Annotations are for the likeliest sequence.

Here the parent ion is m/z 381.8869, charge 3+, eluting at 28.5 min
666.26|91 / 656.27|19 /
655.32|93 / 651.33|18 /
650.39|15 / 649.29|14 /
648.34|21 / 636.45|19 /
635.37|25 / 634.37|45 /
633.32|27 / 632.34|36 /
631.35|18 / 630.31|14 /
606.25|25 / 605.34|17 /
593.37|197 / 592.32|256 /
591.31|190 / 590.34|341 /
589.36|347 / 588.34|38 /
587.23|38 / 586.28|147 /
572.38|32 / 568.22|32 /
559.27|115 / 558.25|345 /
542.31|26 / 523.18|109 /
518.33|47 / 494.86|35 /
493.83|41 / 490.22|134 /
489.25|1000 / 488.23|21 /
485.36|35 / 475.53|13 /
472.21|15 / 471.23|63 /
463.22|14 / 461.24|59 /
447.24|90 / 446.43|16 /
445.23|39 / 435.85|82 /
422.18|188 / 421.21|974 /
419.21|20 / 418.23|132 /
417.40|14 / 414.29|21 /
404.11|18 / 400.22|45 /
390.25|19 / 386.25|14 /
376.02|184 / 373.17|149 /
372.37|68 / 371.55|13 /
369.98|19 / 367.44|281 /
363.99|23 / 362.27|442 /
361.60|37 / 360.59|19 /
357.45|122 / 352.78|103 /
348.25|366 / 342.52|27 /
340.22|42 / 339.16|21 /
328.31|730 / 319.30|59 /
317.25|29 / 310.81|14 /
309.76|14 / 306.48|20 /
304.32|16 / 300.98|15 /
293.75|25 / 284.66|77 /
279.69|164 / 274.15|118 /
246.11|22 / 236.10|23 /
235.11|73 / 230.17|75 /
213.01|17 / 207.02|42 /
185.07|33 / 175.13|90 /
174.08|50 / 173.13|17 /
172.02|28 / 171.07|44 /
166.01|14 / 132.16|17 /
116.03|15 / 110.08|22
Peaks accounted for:
175.13  y(1)+ +R
274.15  y(2)+ +V
421.21  y(3)+ +F
558.25  y(4)+ +H
279.69  y(4)++
655.32  y(5)+ +P
328.31  y(5)++
414.29  y(7)++ +TA
317.25  b(1)+ +(+229.16)-S
418.23  b(2)+ +T
489.25  b(3)+ +A
586.28  b(4)+ +P
362.27  b(5)++ +H
435.85  b(6)++ +F
400.22  b(2)-H2O+
471.23  b(3)-H2O+
461.24  a(3)+
376.02  p-H2O+++
110.08  H immonium
419.21  b(2)+ isotope
422.18  y(3)+ isotope
472.21  b(3)-H2O+ isotope
490.22  b(3)+ isotope
559.27  y(4)+ isotope
587.23  b(4)+ isotope
656.27  y(5)+ isotope
Assignment: (+229.16)-STAPHFVR
Assignment confidence: 0.99
Also possible: n/a
Formula: C49[13C]4H83N14[15N]O13 | Theoretical neutral mass: 1142.6399 Da | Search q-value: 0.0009 | Protein match: Myosin, heavy chain 15 (Myh15, E9Q264) | Taxon: Mus musculus | Precursor neutral mass: 1142.639 Da | Residues whose order the peaks leave open: none

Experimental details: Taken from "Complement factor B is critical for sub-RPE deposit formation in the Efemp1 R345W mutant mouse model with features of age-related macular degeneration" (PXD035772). In terms of species, the sample is from Mus musculus. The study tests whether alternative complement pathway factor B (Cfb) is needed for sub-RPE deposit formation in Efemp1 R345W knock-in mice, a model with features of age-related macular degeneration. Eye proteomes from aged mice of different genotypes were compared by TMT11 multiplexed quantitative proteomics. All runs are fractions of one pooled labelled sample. Enzymatic digestion was performed using trypsin. Spectra from Orbitrap Fusion Lumos, fragmentation method CID. Fragment m/z values are accurate only to about 0.5.